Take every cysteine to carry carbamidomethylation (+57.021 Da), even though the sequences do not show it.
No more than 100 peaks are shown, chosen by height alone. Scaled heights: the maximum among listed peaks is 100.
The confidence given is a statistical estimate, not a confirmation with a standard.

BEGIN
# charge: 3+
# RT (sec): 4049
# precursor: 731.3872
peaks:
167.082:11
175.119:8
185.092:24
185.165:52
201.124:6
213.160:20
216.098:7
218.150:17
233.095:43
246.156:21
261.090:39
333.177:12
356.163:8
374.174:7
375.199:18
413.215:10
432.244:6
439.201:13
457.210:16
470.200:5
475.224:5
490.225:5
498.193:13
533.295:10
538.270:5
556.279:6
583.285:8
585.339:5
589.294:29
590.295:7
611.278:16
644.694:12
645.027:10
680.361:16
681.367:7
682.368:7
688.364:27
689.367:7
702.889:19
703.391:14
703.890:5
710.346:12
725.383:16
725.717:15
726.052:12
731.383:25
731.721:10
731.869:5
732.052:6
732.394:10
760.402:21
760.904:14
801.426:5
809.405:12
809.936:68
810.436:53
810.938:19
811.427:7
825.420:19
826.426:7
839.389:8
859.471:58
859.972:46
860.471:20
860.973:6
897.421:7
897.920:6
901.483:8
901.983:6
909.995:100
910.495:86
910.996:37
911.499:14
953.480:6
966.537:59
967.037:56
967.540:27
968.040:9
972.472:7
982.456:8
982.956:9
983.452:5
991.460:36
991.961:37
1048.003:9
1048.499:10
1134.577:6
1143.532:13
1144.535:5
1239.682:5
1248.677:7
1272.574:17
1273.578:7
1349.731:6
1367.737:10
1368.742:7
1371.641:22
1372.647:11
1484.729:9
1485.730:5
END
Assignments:
| m/z | ion |
|---|---|
| 175.119 | y(1) |
| 246.156 | y(2) |
| 375.199 | y(3) |
| 490.225 | y(4) |
| 589.294 | y(5) |
| 688.364 | y(6) |
| 825.420 | y(7) |
| 413.215 | y(7)++ |
| 953.480 | y(8) |
| 1248.677 | y(11) |
| 702.889 | y(12)++ |
| 760.402 | y(13)++ |
| 809.936 | y(14)++ |
| 859.471 | y(15)++ |
| 909.995 | y(16)++ |
| 966.537 | y(17)++ |
| 644.694 | y(17)+++ |
| 261.090 | b(2) |
| 374.174 | b(3) |
| 475.224 | b(4) |
| 1239.682 | b(11) |
| 1367.737 | b(12) |
| 801.426 | y(14)-NH3++ |
| 901.483 | y(16)-NH3++ |
| 356.163 | b(3)-H2O |
| 457.210 | b(4)-H2O |
| 556.279 | b(5)-H2O |
| 1349.731 | b(12)-H2O |
| 233.095 | a(2) |
| 725.383 | p-H2O+++ |
| 731.383 | p+++ |
| 201.124 | internal TV |
| 590.295 | y(5) isotope |
| 645.027 | y(17)+++ isotope |
| 689.367 | y(6) isotope |
| 703.391 | y(12)++ isotope |
| 703.890 | y(12)++ 2nd isotope |
| 725.717 | p-H2O+++ isotope |
| 726.052 | p-H2O+++ 2nd isotope |
| 731.721 | p+++ isotope |
| 732.052 | p+++ 2nd isotope |
| 760.904 | y(13)++ isotope |
| 810.436 | y(14)++ isotope |
| 810.938 | y(14)++ 2nd isotope |
| 826.426 | y(7) isotope |
| 859.972 | y(15)++ isotope |
| 860.471 | y(15)++ 2nd isotope |
| 860.973 | y(15)++ 3rd isotope |
| 901.983 | y(16)-NH3++ isotope |
| 910.495 | y(16)++ isotope |
| 910.996 | y(16)++ 2nd isotope |
| 911.499 | y(16)++ 3rd isotope |
| 967.037 | y(17)++ isotope |
| 967.540 | y(17)++ 2nd isotope |
| 968.040 | y(17)++ 3rd isotope |
| 1368.742 | b(12) isotope |
Candidate sequences:
1) EMLTVVDRPVVQHVVDEAR	0.99
Mods: none | Chemical formula: C94H158N28O30S | Calculated monoisotopic mass: 2191.1419 Da | Mass error: -1.0 ppm | Intensity explained: 69% | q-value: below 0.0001 | Observed mass: 2191.140 Da | Residues the ladder does not order: E1-M2, P9-V11
Apparently also in the isolation window: VLSTDGHIVEGNYEFTVDAK, 3+, precursor 732.03. Ions: b(2) 213.160, y(2) 218.150, y(3) 333.177, y(4) 432.244, y(5) 533.295, y(6) 680.361, b(7) 710.346, y(7) 809.405, y(8) 972.472, y(10) 1143.532, y(11) 1272.574, y(12) 1371.641, y(13) 1484.729

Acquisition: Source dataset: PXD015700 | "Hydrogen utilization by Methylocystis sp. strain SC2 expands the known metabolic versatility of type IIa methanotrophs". Material from Methylocystis hydrogenophila was analysed. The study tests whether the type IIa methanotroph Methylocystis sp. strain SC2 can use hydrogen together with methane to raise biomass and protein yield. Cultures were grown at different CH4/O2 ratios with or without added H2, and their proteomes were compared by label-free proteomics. Experimental condition: strain: SC2; material: cells. Digestion of the proteins employed trypsin. Data were collected on Q Exactive.